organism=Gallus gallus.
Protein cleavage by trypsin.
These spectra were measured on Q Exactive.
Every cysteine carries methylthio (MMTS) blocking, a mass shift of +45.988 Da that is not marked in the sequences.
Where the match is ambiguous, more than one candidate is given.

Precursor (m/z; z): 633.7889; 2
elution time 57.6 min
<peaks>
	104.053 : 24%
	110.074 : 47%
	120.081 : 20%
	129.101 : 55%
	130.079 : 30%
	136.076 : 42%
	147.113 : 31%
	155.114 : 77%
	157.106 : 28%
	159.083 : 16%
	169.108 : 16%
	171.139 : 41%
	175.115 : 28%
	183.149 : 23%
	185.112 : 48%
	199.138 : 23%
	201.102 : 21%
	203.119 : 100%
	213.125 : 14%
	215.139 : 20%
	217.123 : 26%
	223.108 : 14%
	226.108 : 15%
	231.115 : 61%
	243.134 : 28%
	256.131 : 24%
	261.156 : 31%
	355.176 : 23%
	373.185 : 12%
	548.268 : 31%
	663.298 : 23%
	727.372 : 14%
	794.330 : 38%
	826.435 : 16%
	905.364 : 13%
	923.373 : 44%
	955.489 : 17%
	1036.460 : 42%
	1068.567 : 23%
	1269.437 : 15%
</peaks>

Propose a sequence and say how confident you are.
VMIEMDGTENK - confident

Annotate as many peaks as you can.
104.053: M immonium; 129.101: y1-H2O; 147.113: y1; 203.119: a2; 231.115: b2; 261.156: y2; 548.268: y5; 663.298: y6; 794.330: y7; 905.364: y8-H2O; 923.373: y8; 1036.460: y9

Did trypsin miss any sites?
None were missed.

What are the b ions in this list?
b2.